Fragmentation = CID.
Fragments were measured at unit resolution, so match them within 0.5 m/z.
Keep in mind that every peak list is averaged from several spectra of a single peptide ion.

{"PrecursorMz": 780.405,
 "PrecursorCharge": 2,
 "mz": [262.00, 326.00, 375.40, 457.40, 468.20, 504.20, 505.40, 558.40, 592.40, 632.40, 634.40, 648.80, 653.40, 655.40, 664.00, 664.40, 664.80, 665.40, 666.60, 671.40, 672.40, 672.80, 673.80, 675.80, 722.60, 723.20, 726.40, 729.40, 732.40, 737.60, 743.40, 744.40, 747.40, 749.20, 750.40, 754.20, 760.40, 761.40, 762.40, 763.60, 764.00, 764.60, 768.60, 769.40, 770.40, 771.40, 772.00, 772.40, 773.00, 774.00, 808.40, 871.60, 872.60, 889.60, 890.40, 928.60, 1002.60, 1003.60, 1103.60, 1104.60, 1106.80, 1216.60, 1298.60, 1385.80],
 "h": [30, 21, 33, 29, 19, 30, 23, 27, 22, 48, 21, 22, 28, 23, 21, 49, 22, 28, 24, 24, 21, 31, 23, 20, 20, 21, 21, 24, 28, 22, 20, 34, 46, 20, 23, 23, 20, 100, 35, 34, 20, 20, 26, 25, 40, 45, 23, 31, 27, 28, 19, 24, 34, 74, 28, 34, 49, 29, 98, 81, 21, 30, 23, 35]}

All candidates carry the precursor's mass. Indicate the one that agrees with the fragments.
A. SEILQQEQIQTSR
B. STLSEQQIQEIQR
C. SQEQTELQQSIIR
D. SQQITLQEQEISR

Final answer: D, SQQITLQEQEISR.

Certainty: 0.99
Assignments: {"y2 +SR": 262.00, "y3 +I": 375.40, "y4 +E": 504.20, "y5 +Q": 632.40, "y6 +E": 761.40, "y7 +Q": 889.60, "y8 +L": 1002.60, "y9 +T": 1103.60, "y10 +I": 1216.60, "y11(2+) +Q": 672.80, "b4": 457.40, "b5 +T": 558.40, "b6 +L": 671.40, "b8 +QE": 928.60, "b11 +QEI": 1298.60, "b12 +S": 1385.80, "y6-18": 743.40, "b6-18": 653.40, "precursor-18(2+)": 771.40, "y6 isotope": 762.40, "y7 isotope": 890.40, "y8 isotope": 1003.60, "y9 isotope": 1104.60}